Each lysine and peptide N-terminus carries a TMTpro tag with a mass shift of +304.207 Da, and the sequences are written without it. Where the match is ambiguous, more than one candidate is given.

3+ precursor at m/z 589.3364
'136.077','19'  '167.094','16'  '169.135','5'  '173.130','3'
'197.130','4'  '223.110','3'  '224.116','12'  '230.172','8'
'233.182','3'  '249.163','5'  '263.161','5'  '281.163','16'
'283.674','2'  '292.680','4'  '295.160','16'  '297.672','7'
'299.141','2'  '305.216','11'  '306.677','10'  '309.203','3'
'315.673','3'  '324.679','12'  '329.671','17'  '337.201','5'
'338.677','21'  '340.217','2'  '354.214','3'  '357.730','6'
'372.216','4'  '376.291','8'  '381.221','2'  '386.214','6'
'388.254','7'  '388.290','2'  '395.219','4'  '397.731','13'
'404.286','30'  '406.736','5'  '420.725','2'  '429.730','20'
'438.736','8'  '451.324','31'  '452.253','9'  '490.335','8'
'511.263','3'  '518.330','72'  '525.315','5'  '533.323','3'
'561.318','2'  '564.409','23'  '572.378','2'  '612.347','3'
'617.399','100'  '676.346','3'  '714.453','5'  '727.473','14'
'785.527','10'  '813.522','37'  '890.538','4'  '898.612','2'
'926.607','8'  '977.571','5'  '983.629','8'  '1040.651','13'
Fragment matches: 451.32 y1 | 564.41 y2 | 727.47 y3 | 890.54 y4 | 977.57 y5 | 452.25 b1 | 295.16 b2^2+ | 676.35 b3 | 338.68 b3^2+ | 395.22 b4^2+ | 438.74 b5^2+ | 525.32 b2-64 | 612.35 b3-64 | 329.67 b3-18^2+ | 386.21 b4-18^2+ | 429.73 b5-18^2+ | 511.26 b6-18^2+ | 561.32 a2 | 136.08 immonium Y | 305.22 tag ion
Best match: M(+15.99)HSLSYYLK
Confidence: 0.99
Modifications: oxidation on M1
Chemical formula: C69[13C]14H130N14[15N]4O21S
Precursor error: +8.1 ppm
Intensity explained: 32%
Cleavages seen: 8 of 8
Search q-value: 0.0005
Source protein: SPARC-like protein 1 (Sparcl1, P70663)
Protein positions: 362-370
Organism: Mus musculus
Observed mass: 1764.987 Da

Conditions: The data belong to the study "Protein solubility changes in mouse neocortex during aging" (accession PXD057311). Origin (species): Mus musculus. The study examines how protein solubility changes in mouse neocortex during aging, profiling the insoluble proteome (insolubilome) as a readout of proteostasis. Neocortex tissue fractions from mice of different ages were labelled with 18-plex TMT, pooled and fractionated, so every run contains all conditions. Recorded for this sample: run type: fraction series; material: neocortex; fraction: basic pH fraction 20. Digestion of the proteins employed trypsin. Precursors were fragmented using HCD; instrument: Orbitrap Exploris 480.